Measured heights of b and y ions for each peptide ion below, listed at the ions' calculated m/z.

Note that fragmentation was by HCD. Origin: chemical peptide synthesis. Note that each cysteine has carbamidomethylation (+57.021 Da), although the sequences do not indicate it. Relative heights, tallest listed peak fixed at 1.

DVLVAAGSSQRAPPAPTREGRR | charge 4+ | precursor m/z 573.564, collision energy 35
(175.119, 0.29) [y1]  (215.103, 0.44) [b2]  (328.187, 0.25) [b3]  (427.255, 0.04) [b4]  (498.292, 0.01) [b5]  (555.968, 0.02) [y15+++]  (568.818, 0.04) [y10++]  (574.975, 0.15) [y16+++]  (598.654, 0.27) [y17+++]  (604.336, 0.03) [y11++]
(622.333, 1.00) [y18+++]  (635.338, 0.08) [b19+++]  (655.356, 0.59) [y19+++]  (673.385, 0.07) [y5]  (675.362, 0.01) [b14++]  (693.051, 0.36) [y20+++]  (952.503, 0.02) [b19++]

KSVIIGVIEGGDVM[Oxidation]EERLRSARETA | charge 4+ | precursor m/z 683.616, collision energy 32
(191.103, 0.03) [y2]  (216.134, 0.17) [b2]  (315.203, 0.19) [b3]  (353.872, 0.08) [y9+++]  (396.886, 0.06) [y10+++]  (428.287, 0.26) [b4]  (470.297, 0.02) [b9++]  (521.935, 0.21) [y13+++]  (530.305, 0.07) [y9++]  (541.371, 0.14) [b5]
(594.826, 0.06) [y10++]  (598.292, 0.15) [y16+++]  (598.392, 0.08) [b6]  (634.315, 0.03) [y6]  (641.306, 0.09) [y17+++]  (659.347, 0.02) [y11++]  (679.001, 0.27) [y18+++]  (697.461, 0.15) [b7]  (712.023, 0.15) [y19+++]  (731.031, 1.00) [y20+++]
(768.725, 0.95) [y21+++]  (782.399, 0.19) [y13++]  (806.420, 0.50) [y22+++]  (810.545, 0.05) [b8]  (839.443, 0.29) [y23+++]  (847.787, 0.24) [b23+++]  (868.453, 0.58) [y24+++]  (896.934, 0.19) [y16++]  (961.455, 0.20) [y17++]  (1017.997, 0.14) [y18++]
(1067.531, 0.06) [y19++]  (1096.042, 0.14) [y20++]  (1152.584, 0.06) [y21++]

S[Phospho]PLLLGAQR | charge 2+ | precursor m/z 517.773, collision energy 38
(175.119, 0.11) [y1]  (265.058, 0.02) [b2]  (303.178, 0.02) [y2]  (374.215, 0.02) [y3]  (378.142, 0.22) [b3]  (431.236, 0.35) [y4]  (544.320, 0.55) [y5]  (657.404, 1.00) [y6]  (770.488, 0.14) [y7]  (867.541, 0.02) [y8]

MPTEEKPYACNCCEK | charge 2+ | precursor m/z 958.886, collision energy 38
(147.113, 0.15) [y1]  (229.101, 0.21) [b2]  (276.155, 0.13) [y2]  (330.148, 0.36) [b3]  (436.186, 0.32) [y3]  (459.191, 0.23) [b4]  (588.233, 0.13) [b5]  (596.217, 0.33) [y4]  (710.260, 0.36) [y5]  (870.290, 0.23) [y6]
(941.327, 0.44) [y7]  (1104.391, 0.17) [y8]  (1201.443, 1.00) [y9]  (1329.538, 0.18) [y10]  (1688.671, 0.14) [y13]

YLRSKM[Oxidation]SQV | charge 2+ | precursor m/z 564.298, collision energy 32
(118.086, 0.03) [y1]  (246.145, 0.13) [y2]  (277.155, 0.14) [b2]  (333.177, 0.14) [y3]  (398.213, 0.11) [b6++]  (426.224, 0.04) [y7++]  (433.256, 0.27) [b3]  (441.729, 0.24) [b7++]  (480.212, 0.05) [y4]  (482.766, 1.00) [y8++]
(505.758, 0.49) [b8++]  (520.288, 0.10) [b4]  (648.383, 0.70) [b5]  (695.339, 0.05) [y6]  (795.418, 0.44) [b6]  (851.440, 0.14) [y7]  (882.450, 0.18) [b7]  (964.524, 0.07) [y8]  (1010.509, 0.03) [b8]

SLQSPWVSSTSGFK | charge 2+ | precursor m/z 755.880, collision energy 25
(147.113, 0.02) [y1]  (201.123, 0.16) [b2]  (329.182, 0.20) [b3]  (357.177, 0.04) [y7++]  (416.214, 0.28) [b4]  (438.235, 0.01) [y4]  (539.282, 0.03) [y5]  (548.277, 0.28) [y10++]  (591.793, 0.11) [y11++]  (626.314, 0.07) [y6]
(655.822, 0.17) [y12++]  (713.346, 0.33) [y7]  (798.414, 0.05) [b7]  (812.415, 0.13) [y8]  (998.494, 0.11) [y9]  (1095.547, 1.00) [y10]  (1182.579, 0.57) [y11]  (1310.638, 0.12) [y12]

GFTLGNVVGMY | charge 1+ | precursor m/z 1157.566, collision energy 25
(306.145, 0.09) [b3]  (313.122, 0.02) [y2]  (370.143, 0.03) [y3]  (419.229, 0.06) [b4]  (469.212, 0.11) [y4]  (476.250, 0.06) [b5]  (568.280, 0.07) [y5]  (590.293, 0.14) [b6]  (682.323, 0.07) [y6]  (689.362, 1.00) [b7]
(739.344, 0.10) [y7]  (788.430, 0.62) [b8]  (845.452, 0.23) [b9]  (852.428, 0.09) [y8]  (953.476, 0.09) [y9]  (976.492, 0.44) [b10]

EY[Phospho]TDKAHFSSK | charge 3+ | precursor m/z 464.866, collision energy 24
(147.113, 0.27) [y1]  (234.145, 0.11) [y2]  (234.626, 0.02) [y4++]  (303.156, 0.49) [y5++]  (321.177, 0.24) [y3]  (338.674, 0.26) [y6++]  (359.128, 0.02) [b5++]  (373.080, 0.16) [b2]  (394.647, 0.02) [b6++]  (402.722, 0.58) [y7++]
(460.235, 0.33) [y8++]  (463.176, 0.10) [b7++]  (468.245, 1.00) [y4]  (474.127, 0.03) [b3]  (510.759, 0.93) [y9++]  (536.710, 0.04) [b8++]  (580.226, 0.08) [b9++]  (589.154, 0.07) [b4]  (605.304, 0.35) [y5]  (623.742, 0.94) [b10++]
(632.274, 0.45) [y10++]  (676.341, 0.13) [y6]  (788.286, 0.04) [b6]  (804.436, 0.02) [y7]

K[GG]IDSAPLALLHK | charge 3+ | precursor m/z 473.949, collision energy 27
(147.113, 0.05) [y1]  (255.674, 0.02) [y4++]  (279.648, 0.02) [b4++]  (284.172, 0.14) [y2]  (291.192, 0.05) [y5++]  (315.166, 0.03) [b5++]  (356.229, 0.04) [b2]  (363.693, 0.16) [b6++]  (396.261, 0.79) [y7++]  (397.256, 0.16) [y3]
(420.235, 0.03) [b7++]  (431.779, 0.02) [y8++]  (455.753, 0.03) [b8++]  (471.256, 0.04) [b3]  (475.295, 0.03) [y9++]  (510.340, 0.22) [y4]  (532.809, 0.10) [y10++]  (558.288, 0.18) [b4]  (581.377, 0.69) [y5]  (589.351, 0.03) [y11++]
(629.325, 1.00) [b5]  (637.367, 0.02) [b11++]  (694.461, 0.31) [y6]  (726.378, 0.05) [b6]  (791.514, 0.39) [y7]  (839.462, 0.08) [b7]  (910.499, 0.06) [b8]  (949.583, 0.01) [y9]  (1023.583, 0.01) [b9]  (1064.610, 0.01) [y10]
(1136.667, 0.01) [b10]

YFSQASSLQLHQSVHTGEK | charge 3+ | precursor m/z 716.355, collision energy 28
(311.139, 0.24) [b2]  (333.177, 0.02) [y3]  (398.171, 0.05) [b3]  (434.225, 0.03) [y4]  (511.754, 0.02) [y9++]  (571.283, 0.03) [y5]  (597.267, 0.03) [b5]  (688.868, 0.03) [y12++]  (732.384, 0.07) [y13++]  (757.384, 0.03) [y7]
(775.900, 0.33) [y14++]  (811.418, 0.40) [y15++]  (875.448, 0.12) [y16++]  (885.442, 0.05) [y8]  (918.964, 1.00) [y17++]  (992.498, 0.10) [y18++]  (1022.501, 0.05) [y9]  (1135.585, 0.02) [y10]